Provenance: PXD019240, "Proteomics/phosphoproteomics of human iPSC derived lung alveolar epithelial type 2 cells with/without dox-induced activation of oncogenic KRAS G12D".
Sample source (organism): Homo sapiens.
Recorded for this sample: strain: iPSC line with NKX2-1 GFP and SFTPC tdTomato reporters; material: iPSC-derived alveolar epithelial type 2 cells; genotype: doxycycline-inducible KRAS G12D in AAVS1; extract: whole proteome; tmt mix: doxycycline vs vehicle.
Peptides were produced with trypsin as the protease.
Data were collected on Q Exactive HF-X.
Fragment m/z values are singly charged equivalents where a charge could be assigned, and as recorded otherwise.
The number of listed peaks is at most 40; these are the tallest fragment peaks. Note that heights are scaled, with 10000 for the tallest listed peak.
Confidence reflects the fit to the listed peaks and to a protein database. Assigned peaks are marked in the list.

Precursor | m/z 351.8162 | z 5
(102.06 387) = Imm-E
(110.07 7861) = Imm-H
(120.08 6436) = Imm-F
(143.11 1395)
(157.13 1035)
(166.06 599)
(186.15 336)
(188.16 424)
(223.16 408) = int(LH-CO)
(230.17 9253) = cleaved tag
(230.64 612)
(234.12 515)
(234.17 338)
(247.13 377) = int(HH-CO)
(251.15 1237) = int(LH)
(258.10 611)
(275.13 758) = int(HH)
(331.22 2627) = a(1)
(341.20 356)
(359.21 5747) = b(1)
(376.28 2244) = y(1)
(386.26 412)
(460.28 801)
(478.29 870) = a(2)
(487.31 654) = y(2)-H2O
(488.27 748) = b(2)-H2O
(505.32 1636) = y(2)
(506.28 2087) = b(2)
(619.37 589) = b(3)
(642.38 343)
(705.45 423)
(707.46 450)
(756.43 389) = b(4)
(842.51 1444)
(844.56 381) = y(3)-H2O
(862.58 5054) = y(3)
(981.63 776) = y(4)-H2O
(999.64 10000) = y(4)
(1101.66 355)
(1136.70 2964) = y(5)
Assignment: [+229.1629]-EFLHHK[+229.1629]EK[+229.1629] (secure)
Modifications: a TMT 6/10/11-plex tag on the N-terminus, a TMT 6/10/11-plex tag on K6 and a TMT 6/10/11-plex tag on K8
Chemical formula: C73[13C]12H134N17[15N]3O19
Monoisotopic mass: 1754.0448 Da
Mass error: -0.1 ppm
Share of listed intensity explained: 86%
Backbone bonds with an ion: 7 of 7
Species: Homo sapiens
Neutral mass: 1754.045 Da
Residues the ladder does not order: none